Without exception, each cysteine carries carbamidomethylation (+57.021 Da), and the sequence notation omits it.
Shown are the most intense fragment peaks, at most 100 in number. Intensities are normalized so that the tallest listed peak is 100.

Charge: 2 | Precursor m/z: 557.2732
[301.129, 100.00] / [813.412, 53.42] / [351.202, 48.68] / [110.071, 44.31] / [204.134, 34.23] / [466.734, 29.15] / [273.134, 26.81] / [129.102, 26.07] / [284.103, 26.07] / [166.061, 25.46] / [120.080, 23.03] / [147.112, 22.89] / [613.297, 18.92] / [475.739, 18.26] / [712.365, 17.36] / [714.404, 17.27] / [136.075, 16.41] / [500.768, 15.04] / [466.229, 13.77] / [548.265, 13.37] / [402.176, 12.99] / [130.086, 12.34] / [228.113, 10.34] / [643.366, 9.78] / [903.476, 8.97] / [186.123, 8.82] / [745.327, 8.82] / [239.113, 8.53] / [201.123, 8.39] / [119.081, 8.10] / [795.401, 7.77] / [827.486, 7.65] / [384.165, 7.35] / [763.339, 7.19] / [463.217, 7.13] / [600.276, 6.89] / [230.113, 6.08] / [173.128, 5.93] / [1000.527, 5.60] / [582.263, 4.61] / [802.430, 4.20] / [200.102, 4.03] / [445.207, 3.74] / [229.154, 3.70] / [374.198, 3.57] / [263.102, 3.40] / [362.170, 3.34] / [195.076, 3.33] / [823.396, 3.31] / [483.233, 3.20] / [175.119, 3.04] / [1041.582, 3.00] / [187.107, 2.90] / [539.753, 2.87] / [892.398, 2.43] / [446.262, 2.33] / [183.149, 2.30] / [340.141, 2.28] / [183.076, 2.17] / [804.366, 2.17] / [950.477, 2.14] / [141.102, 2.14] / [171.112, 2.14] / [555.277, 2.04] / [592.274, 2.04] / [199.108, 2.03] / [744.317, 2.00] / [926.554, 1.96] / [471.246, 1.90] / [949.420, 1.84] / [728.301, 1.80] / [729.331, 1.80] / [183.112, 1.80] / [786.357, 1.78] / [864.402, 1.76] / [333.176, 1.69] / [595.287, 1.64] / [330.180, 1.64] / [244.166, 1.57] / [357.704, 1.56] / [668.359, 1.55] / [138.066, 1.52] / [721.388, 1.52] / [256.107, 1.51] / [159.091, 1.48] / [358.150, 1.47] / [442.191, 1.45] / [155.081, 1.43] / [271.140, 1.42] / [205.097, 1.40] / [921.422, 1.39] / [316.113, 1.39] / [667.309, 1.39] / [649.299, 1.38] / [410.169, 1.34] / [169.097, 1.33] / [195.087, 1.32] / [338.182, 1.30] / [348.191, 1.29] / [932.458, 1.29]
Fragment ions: 110.071: immonium H | 120.080: immonium F | 129.102: y1-H2O | 130.086: y1-NH3 | 136.075: immonium Y | 147.112: y1 | 173.128: internal TV-CO | 183.112: internal TV-H2O | 186.123: y2-H2O | 187.107: y2-NH3 | 201.123: internal TV | 204.134: y2 | 205.097: internal FG | 239.113: internal HT | 263.102: internal FD | 273.134: a2 | 301.129: b2 | 330.180: internal TVF-H2O | 338.182: internal HTV | 348.191: internal TVF | 351.202: y3 | 362.170: internal VFD | 384.165: b3-H2O | 402.176: b3 | 410.169: internal FDF | 463.217: internal TVFD | 466.229: y4 | 466.734: y8-H2O++ | 475.739: y8++ | 483.233: b4-H2O | 548.265: prec-H2O++ | 595.287: y5-H2O | 613.297: y5 | 712.365: y6 | 745.327: b6-H2O | 763.339: b6 | 795.401: y7-H2O | 813.412: y7 | 892.398: b7-H2O | 932.458: y8-H2O | 949.420: b8-H2O | 950.477: y8
Peptide call: YHTVFDFGK
Est. probability: 99%
Close rivals: n/a
Mods: none
Molecular formula: C54H72N12O14
Calculated monoisotopic mass: 1112.5291 Da
Error: +2.5 ppm
Matched intensity: 72%
Stretches of unproven order: none
Another precursor seems to contribute: TQAQAEDVIAGWRPK (3+, m/z 557.29): 230.113: b2 | 244.166: y2 | 643.366: y5 | 714.404: y6 | 744.317: b7 | 827.486: y7 | 926.554: y8 | 1041.582: y9

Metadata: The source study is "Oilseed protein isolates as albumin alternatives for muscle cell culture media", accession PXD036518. Recorded for this sample: organism: Brassica napus; material: rapeseed protein isolate; extract: alkaline extraction, acid precipitation, soluble at pH 7.2, ultrafiltration 3 kDa. The proteins had been digested by trypsin. Instrument = Orbitrap Exploris 480; fragmentation = HCD.